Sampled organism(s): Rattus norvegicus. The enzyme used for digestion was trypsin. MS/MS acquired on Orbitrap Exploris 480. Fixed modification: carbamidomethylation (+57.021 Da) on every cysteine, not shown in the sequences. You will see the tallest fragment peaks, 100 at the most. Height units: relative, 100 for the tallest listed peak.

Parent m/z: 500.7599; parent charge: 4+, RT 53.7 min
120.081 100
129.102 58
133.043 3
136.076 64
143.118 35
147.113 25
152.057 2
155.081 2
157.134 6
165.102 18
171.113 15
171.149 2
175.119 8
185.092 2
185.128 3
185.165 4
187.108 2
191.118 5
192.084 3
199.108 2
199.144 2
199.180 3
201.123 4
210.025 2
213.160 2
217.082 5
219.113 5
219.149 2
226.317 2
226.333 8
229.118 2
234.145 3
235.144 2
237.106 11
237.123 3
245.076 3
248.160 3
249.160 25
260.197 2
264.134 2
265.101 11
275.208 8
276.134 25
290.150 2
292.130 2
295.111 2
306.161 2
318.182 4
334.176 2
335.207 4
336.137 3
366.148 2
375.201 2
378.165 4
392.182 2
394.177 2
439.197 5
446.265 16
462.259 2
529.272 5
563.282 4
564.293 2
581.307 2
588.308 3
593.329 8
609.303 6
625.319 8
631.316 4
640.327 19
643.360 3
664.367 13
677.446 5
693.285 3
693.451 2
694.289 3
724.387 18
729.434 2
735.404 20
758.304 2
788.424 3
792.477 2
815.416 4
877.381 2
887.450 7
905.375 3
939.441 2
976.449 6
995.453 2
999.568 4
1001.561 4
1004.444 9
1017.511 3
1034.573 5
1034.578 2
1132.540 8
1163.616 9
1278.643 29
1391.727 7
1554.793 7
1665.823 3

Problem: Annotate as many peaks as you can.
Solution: y1 +K at 147.113, y2 +K at 275.208, y5 +RFV at 677.446, y6 +D at 792.477, y8 +NQ at 1034.573, y9 +E at 1163.616, y10 +D at 1278.643, y11 +I at 1391.727, y12 +Y at 1554.793, b2 +AV at 171.113, b3 +F at 318.182, b5 +QY at 609.303, y1-18 at 129.102, y10-17(2+) at 631.316, y13-17 at 1665.823, a2 at 143.118, a5 at 581.307, int(ID-28) at 201.123, int(DE-28) at 217.082, int(ID) at 229.118, int(DE) at 245.076, int(QY-28) at 264.134, int(FQ) at 276.134, int(QY) at 292.130, int(VFQ) at 375.201, int(YID) at 392.182, int(FQY) at 439.197, imm. F at 120.081, imm. Y at 136.076

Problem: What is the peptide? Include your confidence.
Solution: AVFQYIDENQDRFVKK
Estimated confidence: 0.99

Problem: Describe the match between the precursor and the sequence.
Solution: Computed m/z 500.7614, giving -2.9 ppm error.

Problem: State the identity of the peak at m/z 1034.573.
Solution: Peak m/z 1034.573 -> y8: the last 8 residues (NQDRFVKK), charge 1+.

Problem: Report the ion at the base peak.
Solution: m/z 120.081 is identified as imm. F, representing the immonium ion of phenylalanine.

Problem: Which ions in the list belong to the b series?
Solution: b2, b3 and b5.